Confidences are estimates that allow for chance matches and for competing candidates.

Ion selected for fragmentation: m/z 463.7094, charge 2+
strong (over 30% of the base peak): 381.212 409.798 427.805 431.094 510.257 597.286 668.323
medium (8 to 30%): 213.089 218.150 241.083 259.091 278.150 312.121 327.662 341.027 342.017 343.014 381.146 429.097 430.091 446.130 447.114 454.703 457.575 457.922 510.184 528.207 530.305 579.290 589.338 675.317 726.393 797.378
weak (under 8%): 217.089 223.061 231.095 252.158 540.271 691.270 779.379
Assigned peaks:
218.15 y2+ +AK
381.21 y3+ +Y
510.26 y4+ +E
597.29 y5+ +S
668.32 y6+ +A
797.38 y7+ +E
259.09 b2+ +EE
241.08 b2-H2O+
312.12 b3-H2O+
691.27 b6-H2O+
231.10 a2+
454.70 precursor-H2O++
Proposed sequence: EEASEYAK
How sure: 99%
Elemental formula: C39H59N9O17 | Monoisotopic mass: 925.4029 Da | Cleavages seen: 6 of 7 | Observed mass: 925.404 Da

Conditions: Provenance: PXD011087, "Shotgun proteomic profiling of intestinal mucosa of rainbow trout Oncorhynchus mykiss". Sample: Oncorhynchus mykiss. Sample conditions: material: posterior intestinal mucosa; treatment: Yersinia ruckeri biotype 2 (A7959-11) bath exposure; time: 3 days post exposure; extract: FASP tryptic digest. Digestion was done with trypsin. Mass spectrometer: TripleTOF 5600.